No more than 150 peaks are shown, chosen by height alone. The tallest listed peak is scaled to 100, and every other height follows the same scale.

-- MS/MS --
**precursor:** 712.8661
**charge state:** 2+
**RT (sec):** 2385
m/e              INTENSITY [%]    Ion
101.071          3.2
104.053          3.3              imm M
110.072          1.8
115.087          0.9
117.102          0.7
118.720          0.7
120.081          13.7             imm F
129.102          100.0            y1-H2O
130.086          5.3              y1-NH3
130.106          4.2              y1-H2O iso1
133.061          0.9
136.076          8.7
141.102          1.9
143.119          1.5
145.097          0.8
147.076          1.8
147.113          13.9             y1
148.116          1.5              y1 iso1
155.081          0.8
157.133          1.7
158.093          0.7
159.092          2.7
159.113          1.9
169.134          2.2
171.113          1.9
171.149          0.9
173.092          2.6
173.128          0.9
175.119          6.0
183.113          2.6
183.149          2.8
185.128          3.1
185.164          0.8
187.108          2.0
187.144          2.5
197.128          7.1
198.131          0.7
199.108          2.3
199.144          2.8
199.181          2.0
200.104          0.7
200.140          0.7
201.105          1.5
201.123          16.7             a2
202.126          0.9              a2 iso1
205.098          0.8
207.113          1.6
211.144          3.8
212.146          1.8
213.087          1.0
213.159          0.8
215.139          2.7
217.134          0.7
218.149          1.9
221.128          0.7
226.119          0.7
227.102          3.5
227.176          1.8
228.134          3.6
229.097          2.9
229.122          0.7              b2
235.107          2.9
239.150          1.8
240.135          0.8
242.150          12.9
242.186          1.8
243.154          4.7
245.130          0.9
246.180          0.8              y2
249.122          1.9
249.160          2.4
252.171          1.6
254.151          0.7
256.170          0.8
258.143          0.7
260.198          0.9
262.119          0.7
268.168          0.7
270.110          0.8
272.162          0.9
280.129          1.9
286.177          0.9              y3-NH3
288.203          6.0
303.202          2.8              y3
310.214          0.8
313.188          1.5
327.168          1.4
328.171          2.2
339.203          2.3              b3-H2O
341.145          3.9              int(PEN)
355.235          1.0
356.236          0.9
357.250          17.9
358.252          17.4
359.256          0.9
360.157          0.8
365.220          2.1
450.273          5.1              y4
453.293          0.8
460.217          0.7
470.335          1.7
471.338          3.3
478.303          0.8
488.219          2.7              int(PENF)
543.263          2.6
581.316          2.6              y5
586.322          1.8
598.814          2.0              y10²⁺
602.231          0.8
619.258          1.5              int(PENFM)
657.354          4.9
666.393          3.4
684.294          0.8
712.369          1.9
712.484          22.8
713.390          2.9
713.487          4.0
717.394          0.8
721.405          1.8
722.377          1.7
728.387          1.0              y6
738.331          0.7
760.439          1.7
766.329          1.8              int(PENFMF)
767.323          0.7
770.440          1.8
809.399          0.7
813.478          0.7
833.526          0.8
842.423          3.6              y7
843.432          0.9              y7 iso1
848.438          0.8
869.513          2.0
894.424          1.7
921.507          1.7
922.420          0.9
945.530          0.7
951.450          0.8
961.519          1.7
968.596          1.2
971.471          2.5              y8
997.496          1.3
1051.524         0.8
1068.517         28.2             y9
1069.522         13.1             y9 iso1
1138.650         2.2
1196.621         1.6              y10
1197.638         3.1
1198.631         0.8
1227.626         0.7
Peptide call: DIKPENFMFGVK (0.99)
Chemical formula: C66H101N15O18S
Calculated monoisotopic mass: 1423.7170 Da
Error: +0.5 ppm
Observed mass: 1423.718 Da

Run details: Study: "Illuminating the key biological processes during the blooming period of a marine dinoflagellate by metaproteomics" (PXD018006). In terms of species, the sample is from Prorocentrum donghaiense. Enzyme: trypsin. The fragmentation method was HCD, and the measurements were made on Q Exactive HF.